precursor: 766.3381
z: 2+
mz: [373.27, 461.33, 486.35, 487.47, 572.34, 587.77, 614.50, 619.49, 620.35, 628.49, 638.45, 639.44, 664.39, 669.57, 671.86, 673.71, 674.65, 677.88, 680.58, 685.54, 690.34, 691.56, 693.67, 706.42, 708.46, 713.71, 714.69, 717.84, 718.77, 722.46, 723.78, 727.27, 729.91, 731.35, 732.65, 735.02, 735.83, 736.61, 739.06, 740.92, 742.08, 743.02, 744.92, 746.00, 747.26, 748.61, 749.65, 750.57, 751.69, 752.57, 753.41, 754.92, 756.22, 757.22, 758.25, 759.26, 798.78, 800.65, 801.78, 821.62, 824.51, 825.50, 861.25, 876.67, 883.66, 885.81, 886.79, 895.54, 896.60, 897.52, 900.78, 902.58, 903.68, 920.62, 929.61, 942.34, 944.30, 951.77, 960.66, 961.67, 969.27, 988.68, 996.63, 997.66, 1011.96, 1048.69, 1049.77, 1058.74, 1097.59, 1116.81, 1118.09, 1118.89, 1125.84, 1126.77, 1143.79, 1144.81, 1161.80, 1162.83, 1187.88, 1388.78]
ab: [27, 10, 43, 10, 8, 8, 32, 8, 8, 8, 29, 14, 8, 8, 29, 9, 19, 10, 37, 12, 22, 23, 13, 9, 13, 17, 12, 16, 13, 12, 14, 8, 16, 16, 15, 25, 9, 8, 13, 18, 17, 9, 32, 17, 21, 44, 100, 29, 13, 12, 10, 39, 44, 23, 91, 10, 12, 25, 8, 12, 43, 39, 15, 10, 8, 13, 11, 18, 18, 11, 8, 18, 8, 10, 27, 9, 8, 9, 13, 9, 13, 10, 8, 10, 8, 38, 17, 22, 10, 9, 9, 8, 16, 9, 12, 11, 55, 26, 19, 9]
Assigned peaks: parent-NH3²⁺ at 758.25, y7 at 824.51, y12²⁺ at 680.58, y5 at 638.45, b7-H2O at 690.34, b8-H2O at 747.26, y8 at 895.54, y5 M+1 at 639.44, b7 at 708.46, y10 at 1097.59, y9 at 996.63
Best match: ATFDTTAGEGDYQR (99%)
Molecular formula: C64H94N18O26 | Error: +1.9 ppm | Intensity explained: 17% | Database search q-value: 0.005 | Source protein: DUF5077 domain-containing protein (SELMODRAFT_407288, D8R4J0) | Measured neutral mass: 1530.662 Da | Residues whose order the peaks leave open: A1-T2, F3-D4, G8-E9, G10-R14

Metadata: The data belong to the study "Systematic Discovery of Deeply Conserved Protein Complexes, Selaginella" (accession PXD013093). This sample is of Selaginella moellendorffii origin. Conditions of this sample: run type: fraction series; material: green tissue; extract: native protein extract, size exclusion chromatography; fraction: SEC fraction 26. Digestion: trypsin. The data come from Orbitrap Fusion Lumos. Fragment tolerance: 0.5 m/z.